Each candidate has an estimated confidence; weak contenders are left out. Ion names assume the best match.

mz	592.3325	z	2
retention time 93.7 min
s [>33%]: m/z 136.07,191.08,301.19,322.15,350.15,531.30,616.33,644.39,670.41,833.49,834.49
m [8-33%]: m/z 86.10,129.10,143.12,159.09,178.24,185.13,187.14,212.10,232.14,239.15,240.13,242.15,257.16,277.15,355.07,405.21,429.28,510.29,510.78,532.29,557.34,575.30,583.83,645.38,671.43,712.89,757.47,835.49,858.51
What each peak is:
- y2, 232.14
- y4, 531.30
- y5, 644.39
- y6, 757.47
- y7, 858.51
- b2, 212.10
- immonium L/I, 86.10
- immonium W, 159.09
Possible peptides: {"NPNTLIWLGR": "confident, 99%"}
Modifications: none
Intensity explained: 17%

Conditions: Experimental condition: organism: Saccharomyces cerevisiae. The digestion used trypsin. The method of fragmentation was HCD.